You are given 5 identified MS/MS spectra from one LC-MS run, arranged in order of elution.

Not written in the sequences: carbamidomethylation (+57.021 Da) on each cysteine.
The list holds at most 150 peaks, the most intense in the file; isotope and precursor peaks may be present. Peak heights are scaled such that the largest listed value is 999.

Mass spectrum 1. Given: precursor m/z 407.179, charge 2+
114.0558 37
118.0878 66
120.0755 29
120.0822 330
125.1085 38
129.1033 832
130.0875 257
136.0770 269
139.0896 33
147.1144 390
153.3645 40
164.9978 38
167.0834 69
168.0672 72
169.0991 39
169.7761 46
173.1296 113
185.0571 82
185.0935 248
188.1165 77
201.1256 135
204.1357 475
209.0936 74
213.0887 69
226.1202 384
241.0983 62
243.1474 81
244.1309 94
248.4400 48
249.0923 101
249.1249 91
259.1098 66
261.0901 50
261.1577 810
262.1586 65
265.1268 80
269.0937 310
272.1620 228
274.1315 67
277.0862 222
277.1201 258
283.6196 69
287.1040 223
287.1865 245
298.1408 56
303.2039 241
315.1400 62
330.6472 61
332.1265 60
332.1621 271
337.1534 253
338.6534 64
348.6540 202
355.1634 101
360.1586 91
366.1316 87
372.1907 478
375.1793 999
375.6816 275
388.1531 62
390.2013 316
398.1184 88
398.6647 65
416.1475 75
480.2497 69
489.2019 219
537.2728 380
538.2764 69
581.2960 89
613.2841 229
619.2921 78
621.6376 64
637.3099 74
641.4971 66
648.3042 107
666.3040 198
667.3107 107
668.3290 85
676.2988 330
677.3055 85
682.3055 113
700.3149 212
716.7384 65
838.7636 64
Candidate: M[Oxidation]EFENK
ID confidence: high, 99%
Intensity explained: 47% | Bonds covered: 5 of 5 | Protein match: Cilia- and flagella-associated protein 298 (CFAP298, P57076) | Taxon: Homo sapiens | Residues the ladder does not order: none
Fragment matches:
  375.1793 p-CH4SO^2+
  129.1033 y1-H2O
  261.1577 y2
  372.1907 y3-H2O
  147.1144 y1
  537.2728 y4
  120.0822 F immonium
  390.2013 y3
  375.6816 p-CH4SO^2+ 13C
  130.0875 y1-NH3
  277.0862 b2
  489.2019 b4-CH4SO
  666.3040 y5
  648.3042 y5-H2O
  667.3107 y5 13C
  249.0923 a2
  244.1309 y2-NH3
  360.1586 b3-CH4SO
  243.1474 y2-H2O
  213.0887 b2-CH4SO
  538.2764 y4 13C
  398.6647 p-NH3^2+
  262.1586 y2 13C

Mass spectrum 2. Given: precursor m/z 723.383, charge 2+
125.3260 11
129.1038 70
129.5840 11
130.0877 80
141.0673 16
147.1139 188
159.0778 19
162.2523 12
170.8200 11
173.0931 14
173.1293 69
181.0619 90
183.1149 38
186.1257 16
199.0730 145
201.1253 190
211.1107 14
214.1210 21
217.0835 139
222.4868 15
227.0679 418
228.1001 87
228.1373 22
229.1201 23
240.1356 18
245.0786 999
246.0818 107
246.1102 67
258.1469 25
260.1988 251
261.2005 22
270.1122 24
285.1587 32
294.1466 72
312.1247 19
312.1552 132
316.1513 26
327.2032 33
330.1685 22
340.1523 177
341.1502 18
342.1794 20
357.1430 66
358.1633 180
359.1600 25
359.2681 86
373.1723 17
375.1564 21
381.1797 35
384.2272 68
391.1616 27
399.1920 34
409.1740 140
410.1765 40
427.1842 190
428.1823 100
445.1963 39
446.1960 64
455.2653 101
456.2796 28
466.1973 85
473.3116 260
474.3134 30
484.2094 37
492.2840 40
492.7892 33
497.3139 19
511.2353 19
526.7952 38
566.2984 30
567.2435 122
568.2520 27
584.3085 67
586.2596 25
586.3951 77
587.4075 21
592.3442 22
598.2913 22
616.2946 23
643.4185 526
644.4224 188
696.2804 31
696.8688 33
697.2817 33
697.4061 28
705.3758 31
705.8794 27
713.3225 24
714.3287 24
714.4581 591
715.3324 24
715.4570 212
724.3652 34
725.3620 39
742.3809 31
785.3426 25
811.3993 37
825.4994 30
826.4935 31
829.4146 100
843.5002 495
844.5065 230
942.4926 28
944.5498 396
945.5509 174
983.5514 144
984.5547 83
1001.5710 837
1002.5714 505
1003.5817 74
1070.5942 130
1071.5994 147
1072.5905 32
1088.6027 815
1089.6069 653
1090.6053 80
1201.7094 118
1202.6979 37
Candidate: EDLSGTQ[Deamidated]AGLNVIK
ID confidence: high, 99%
Intensity explained: 81% | Bonds covered: 12 of 13 | Protein match: Cilia- and flagella-associated protein 298 (CFAP298, P57076) | Taxon: Homo sapiens | Residues the ladder does not order: E1-D2
Fragment matches:
  245.0786 b2
  1001.5710 y10
  1088.6027 y11
  1089.6069 y11 13C
  714.4581 y7
  643.4185 y6
  1002.5714 y10 13C
  843.5002 y8
  227.0679 b2-H2O
  944.5498 y9
  473.3116 y4
  260.1988 y2
  844.5065 y8 13C
  715.4570 y7 13C
  427.1842 b4-H2O
  201.1253 int LS
  147.1139 y1
  644.4224 y6 13C
  358.1633 b3
  340.1523 b3-H2O
  945.5509 y9 13C
  1071.5994 y11-H2O 13C
  983.5514 y10-H2O
  217.0835 a2
  1070.5942 y11-H2O
  246.0818 b2 13C
  228.1001 int SGT-H2O
  359.2681 y3
  984.5547 y10-H2O 13C
  130.0877 y1-NH3
  1090.6053 y11 13C2
  586.3951 y5
  1003.5817 y10 13C2
  129.1038 y1-H2O
  173.1293 int LS-CO
  384.2272 int GLNV
  246.1102 int SGT
  492.2840 y10-H2O^2+
  445.1963 b4
  183.1149 int LS-H2O
  484.2094 b5-H2O
  327.2032 int LNV
  492.7892 y10-H2O^2+ 13C
  285.1587 int GLN
  474.3134 y4 13C
  316.1513 int DLS
  359.1600 int GTQ[Deamidated]A
  785.3426 b8-H2O
  258.1469 int LSG
  229.1201 int DL
  592.3442 y12-H2O^2+
  261.2005 y2 13C
  330.1685 a3
  228.1373 int LN
  214.1210 int NV
  375.1564 int SGTQ[Deamidated]
  159.0778 int GT
  240.1356 int LSG-H2O
  373.1723 int DLSG
  186.1257 int NV-CO
  141.0673 int GT-H2O

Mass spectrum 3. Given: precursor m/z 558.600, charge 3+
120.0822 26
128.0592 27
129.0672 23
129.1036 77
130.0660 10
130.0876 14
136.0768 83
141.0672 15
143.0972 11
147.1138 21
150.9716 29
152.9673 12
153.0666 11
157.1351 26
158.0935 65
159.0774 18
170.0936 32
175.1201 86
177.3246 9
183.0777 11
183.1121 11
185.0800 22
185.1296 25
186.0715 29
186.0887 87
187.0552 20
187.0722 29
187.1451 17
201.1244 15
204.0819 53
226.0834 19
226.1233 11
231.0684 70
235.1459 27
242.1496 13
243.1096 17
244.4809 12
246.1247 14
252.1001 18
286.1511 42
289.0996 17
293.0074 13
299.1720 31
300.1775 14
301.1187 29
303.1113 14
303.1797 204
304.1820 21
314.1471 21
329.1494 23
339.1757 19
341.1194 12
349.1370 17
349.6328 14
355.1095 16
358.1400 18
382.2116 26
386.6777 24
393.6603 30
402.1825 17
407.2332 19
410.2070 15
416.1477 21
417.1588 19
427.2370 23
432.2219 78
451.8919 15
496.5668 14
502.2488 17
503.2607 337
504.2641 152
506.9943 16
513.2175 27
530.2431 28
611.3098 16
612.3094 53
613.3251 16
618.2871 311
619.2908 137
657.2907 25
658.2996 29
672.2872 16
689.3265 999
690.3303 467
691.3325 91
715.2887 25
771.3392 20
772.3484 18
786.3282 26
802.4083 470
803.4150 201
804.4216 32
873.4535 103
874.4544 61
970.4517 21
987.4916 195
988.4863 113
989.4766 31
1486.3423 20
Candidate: [Acetyl]-QCASLQAAIADAEQR
ID confidence: fairly high, 90%
Intensity explained: 67% | Bonds covered: 8 of 14 | Protein match: Keratin, type II cytoskeletal 6C (KRT6C, P48668) | Taxon: Homo sapiens | Residues the ladder does not order: Q1-A7
Fragment matches:
  689.3265 y6
  802.4083 y7
  690.3303 y6 13C
  503.2607 y4
  618.2871 y5
  303.1797 y2
  803.4150 y7 13C
  504.2641 y4 13C
  619.2908 y5 13C
  873.4535 y8
  691.3325 y6 13C2
  175.1201 y1
  432.2219 y3
  158.0935 y1-NH3
  874.4544 y8 13C
  286.1511 y2-NH3
  804.4216 y7 13C2
  187.0722 int AD
  157.1351 int AI-CO
  185.1296 int AI
  329.1494 int AEQ
  304.1820 y2 13C
  159.0774 int AS
  201.1244 int SL
  141.0672 int AS-H2O
  303.1113 a2
  242.1496 int LQ
  183.1121 int SL-H2O

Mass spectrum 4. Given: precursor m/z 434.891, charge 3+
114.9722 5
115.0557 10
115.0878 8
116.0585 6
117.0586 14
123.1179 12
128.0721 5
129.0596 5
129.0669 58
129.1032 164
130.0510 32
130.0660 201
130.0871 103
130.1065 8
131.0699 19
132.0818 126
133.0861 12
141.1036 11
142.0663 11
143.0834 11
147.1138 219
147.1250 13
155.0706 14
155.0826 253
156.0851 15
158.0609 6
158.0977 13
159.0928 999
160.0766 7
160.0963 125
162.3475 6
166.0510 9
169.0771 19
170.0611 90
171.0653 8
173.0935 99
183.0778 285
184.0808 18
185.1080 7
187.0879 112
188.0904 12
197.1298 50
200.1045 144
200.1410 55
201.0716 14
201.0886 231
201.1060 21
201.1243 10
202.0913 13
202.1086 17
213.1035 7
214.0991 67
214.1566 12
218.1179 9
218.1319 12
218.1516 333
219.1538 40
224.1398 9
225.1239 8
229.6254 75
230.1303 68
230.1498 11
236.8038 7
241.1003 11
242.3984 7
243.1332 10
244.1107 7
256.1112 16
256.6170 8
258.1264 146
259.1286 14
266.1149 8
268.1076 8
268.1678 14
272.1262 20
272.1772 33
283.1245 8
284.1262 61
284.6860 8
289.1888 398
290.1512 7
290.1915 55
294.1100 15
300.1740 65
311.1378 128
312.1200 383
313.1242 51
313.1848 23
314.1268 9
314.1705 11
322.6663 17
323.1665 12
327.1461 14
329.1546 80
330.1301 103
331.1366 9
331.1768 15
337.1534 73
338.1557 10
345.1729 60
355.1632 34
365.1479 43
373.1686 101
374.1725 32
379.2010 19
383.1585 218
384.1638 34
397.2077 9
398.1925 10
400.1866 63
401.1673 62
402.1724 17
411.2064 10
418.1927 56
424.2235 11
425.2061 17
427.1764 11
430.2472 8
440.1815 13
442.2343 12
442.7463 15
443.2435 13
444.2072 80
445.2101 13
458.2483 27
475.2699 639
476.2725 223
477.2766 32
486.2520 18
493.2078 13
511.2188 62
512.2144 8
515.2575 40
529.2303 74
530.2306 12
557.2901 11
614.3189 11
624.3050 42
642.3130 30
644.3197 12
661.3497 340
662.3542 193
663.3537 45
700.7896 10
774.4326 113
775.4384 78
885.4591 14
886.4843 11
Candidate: EAEAQLWWAAK
ID confidence: high, 99%
Intensity explained: 76% | Bonds covered: 9 of 10 | Protein match: Cilia- and flagella-associated protein 298 (CFAP298, P57076) | Taxon: Homo sapiens | Residues the ladder does not order: E1-A2
Fragment matches:
  159.0928 W immonium
  475.2699 y4
  289.1888 y3
  312.1200 b3-H2O
  661.3497 y5
  218.1516 y2
  183.0778 b2-H2O
  201.0886 b2
  476.2725 y4 13C
  147.1138 y1
  383.1585 b4-H2O
  662.3542 y5 13C
  129.1032 y1-H2O
  258.1264 int WA
  200.1045 int AQ
  160.0963 W immonium 13C
  774.4326 y6
  130.0871 y1-NH3
  330.1301 b3
  373.1686 int WW
  173.0935 a2
  444.2072 int WWA
  775.4384 y6 13C
  229.6254 y4-NH3^2+
  529.2303 b5
  230.1303 int WA-CO
  300.1740 int LW
  400.1866 int AEAQ
  401.1673 b4
  511.2188 b5-H2O
  345.1729 int WW-CO
  200.1410 y2-H2O
  290.1915 y3 13C
  313.1242 b3-H2O 13C
  663.3537 y5 13C2
  624.3050 b6-H2O
  219.1538 y2 13C
  384.1638 b4-H2O 13C
  272.1772 int LW-CO
  374.1725 int WW 13C
  477.2766 y4 13C2
  642.3130 b6
  458.2483 y4-NH3
  272.1262 int AEA
  184.0808 b2-H2O 13C
  486.2520 int LWW
  402.1724 b4 13C
  322.6663 y5-NH3^2+
  331.1768 y5^2+
  259.1286 int WA 13C
  885.4591 y7-NH3
  202.0913 b2 13C
  445.2101 int WWA 13C
  530.2306 b5 13C
  644.3197 y5-NH3
  442.2343 int EAQL
  323.1665 y5-NH3^2+ 13C
  143.0834 int AA
  614.3189 a6
  557.2901 int LWWA
  201.1243 y2-NH3
  331.1366 b3 13C
  314.1268 b3-H2O 13C2
  115.0878 int AA-CO

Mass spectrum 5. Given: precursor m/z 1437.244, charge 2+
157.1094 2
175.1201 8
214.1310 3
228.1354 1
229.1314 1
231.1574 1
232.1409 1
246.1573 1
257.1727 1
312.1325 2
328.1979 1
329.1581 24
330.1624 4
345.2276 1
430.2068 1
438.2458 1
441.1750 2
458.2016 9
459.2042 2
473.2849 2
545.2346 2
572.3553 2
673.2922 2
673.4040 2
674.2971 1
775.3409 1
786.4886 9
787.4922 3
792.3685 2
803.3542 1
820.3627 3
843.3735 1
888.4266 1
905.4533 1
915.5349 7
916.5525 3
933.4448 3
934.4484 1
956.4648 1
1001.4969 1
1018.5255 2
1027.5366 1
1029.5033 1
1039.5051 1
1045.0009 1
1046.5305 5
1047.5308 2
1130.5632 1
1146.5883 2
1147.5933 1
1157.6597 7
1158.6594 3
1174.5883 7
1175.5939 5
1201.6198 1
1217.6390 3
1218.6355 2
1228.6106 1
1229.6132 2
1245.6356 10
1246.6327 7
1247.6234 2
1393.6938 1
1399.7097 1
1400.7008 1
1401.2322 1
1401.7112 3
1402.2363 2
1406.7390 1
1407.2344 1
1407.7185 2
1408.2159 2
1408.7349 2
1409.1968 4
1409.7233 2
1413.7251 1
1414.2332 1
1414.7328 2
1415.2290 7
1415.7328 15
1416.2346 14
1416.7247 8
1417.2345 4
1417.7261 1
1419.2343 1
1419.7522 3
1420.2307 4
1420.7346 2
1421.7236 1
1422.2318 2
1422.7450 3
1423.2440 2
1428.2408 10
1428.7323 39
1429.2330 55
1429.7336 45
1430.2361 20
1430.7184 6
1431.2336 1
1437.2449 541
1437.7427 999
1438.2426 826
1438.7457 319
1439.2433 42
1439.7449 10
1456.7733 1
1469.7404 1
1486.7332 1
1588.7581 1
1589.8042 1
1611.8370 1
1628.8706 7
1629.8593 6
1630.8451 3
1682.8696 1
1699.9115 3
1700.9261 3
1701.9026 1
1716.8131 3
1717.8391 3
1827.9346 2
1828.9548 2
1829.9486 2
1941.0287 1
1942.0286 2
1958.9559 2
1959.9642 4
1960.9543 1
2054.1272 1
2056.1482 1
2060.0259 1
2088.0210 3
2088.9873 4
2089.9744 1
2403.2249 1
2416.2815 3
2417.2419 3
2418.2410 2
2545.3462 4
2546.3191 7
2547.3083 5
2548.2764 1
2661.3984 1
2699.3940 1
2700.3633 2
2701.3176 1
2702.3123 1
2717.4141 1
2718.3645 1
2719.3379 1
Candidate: RGDESQFLLQAPGSTELEELTVQVAR
ID confidence: high, 99%
Intensity explained: 93% | Bonds covered: 22 of 25 | Protein match: Cilia- and flagella-associated protein 298 (CFAP298, P57076) | Taxon: Homo sapiens | Residues the ladder does not order: P12-G13, T15-E16, L17-E18
Fragment matches:
  1437.7427 p^2+ 13C
  1438.2426 p^2+ 13C2
  1437.2449 p^2+
  1438.7457 p^2+ 13C3
  1429.2330 p-NH3^2+ 13C
  1429.7336 p-NH3^2+ 13C2
  1428.7323 p-NH3^2+
  329.1581 b3
  1430.2361 p-NH3^2+ 13C3
  1245.6356 b11
  1428.2408 p-H2O^2+
  786.4886 y7
  458.2016 b4
  175.1201 y1
  1246.6327 b11 13C
  915.5349 y8
  1628.8706 y15
  1174.5883 b10
  1157.6597 y10
  1175.5939 b10 13C
  1046.5305 b9
  2545.3462 y23
  330.1624 b3 13C
  1959.9642 b18 13C
  1158.6594 y10 13C
  2088.0210 b19
  933.4448 b8
  1217.6390 a11
  1700.9261 y16 13C
  214.1310 b2
  820.3627 b7
  1716.8131 b16
  1699.9115 y16
  787.4922 y7 13C
  2416.2815 y22
  1047.5308 b9 13C
  1958.9559 b18
  473.2849 y4
  1942.0286 y18 13C
  1218.6355 a11 13C
  2700.3633 y25-NH3
  1827.9346 y17
  545.2346 b5
  673.2922 b6
  673.4040 y6
  157.1094 y1-H2O
  459.2042 b4 13C
  312.1325 b3-NH3
  792.3685 a7
  572.3553 y5
  441.1750 b4-NH3
  1941.0287 y18
  1399.7097 b13
  2717.4141 y25
  1029.5033 b9-NH3
  430.2068 a4
  1228.6106 b11-NH3
  2699.3940 b25
  1611.8370 y15-NH3
  934.4484 b8 13C
  246.1573 y2
  905.4533 a8
  1486.7332 b14
  229.1314 y2-NH3
  2054.1272 y19
  1682.8696 y16-NH3
  674.2971 b6 13C
  1960.9543 b18 13C2
  345.2276 y3
  228.1354 int VQ
  328.1979 y3-NH3
  1027.5366 y9-NH3
  1456.7733 y13-H2O

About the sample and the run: Material from Homo sapiens was analysed. Proteins were proteolysed with trypsin. How were the ions fragmented? By HCD.